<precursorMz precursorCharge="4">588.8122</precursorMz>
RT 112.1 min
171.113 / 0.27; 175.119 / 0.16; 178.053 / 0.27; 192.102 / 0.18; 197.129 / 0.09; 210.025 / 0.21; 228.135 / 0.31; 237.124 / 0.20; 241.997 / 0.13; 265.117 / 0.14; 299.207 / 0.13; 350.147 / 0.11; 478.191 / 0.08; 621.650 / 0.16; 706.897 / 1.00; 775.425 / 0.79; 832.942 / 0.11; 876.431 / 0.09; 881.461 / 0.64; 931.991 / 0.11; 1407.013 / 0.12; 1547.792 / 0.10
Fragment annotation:
- 171.113: b2
- 175.119: y1
- 197.129: int VP
- 228.135: b3
- 237.124: int YT-CO
- 265.117: int YT
- 350.147: int PDH
- 621.650: y15+++
- 706.897: y11++
- 775.425: y12++
- 832.942: y13++
- 881.461: y14++
- 931.991: y15++
Call: GLGVYTPDHPQVPYRPLTWR
Reliability: probable
Other contenders: none
Mods: none
Calculated mass: 2351.2175 Da
Mass error: +0.9 ppm
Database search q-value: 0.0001
Measured neutral mass: 2351.220 Da
Order not shown by the fragments: G1-L2, V4-Y5, P10-W19

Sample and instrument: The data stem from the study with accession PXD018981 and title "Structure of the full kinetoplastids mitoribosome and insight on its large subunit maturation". The study covers Leishmania tarentolae and Trypanosoma cruzi cruzi. Proteins were proteolysed with trypsin. Instrument of acquisition: Q Exactive.